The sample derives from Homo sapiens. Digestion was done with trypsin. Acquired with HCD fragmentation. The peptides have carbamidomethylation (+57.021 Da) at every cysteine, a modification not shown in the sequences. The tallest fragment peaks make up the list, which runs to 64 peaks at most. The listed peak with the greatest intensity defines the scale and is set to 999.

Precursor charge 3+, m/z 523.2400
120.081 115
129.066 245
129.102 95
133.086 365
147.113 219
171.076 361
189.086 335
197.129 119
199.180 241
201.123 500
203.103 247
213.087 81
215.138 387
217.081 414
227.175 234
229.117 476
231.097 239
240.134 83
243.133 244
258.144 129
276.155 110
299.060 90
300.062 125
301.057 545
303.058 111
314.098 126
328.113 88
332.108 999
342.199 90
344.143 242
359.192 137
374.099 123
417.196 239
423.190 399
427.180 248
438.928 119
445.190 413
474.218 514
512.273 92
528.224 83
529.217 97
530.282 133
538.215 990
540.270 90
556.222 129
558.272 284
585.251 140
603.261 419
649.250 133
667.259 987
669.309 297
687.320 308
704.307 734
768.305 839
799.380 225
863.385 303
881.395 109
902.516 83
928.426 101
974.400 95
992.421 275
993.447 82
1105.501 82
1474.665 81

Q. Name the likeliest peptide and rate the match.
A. TDDLLELTEDM(+15.99)EK
Chance of being right: 0.99

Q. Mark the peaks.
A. y1 147.113, y2 276.155, y3 423.190, y4 538.215, y5 667.259, y6 768.305, y7 881.395, b2 217.081, b3 332.108, b4 445.190, b5 558.272, b6 687.320, y1-H2O 129.102, y2-H2O 258.144, y3-CH4SO 359.192, y4-CH4SO 474.218, y5-CH4SO 603.261, y5-H2O 649.250, y6-CH4SO 704.307, y7-H2O 863.385, y8-H2O 992.421, y9-H2O 1105.501, b3-H2O 314.098, b4-H2O 427.180, b5-H2O 540.270, b6-H2O 669.309, a2 189.086, a4 417.196, a5 530.282, internal-LT-H2O 197.129, internal-LL-CO 199.180, internal-DL-CO 201.123, internal-TE-CO 203.103, internal-TE-H2O 213.087, internal-LT 215.138, internal-LL 227.175, internal-DL 229.117, internal-TE 231.097, internal-LE 243.133, internal-DLL 342.199, internal-DDL 344.143

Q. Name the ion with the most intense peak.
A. Peak at m/z 332.108, assigned b3: the first 3 residues (TDD), charge 1+.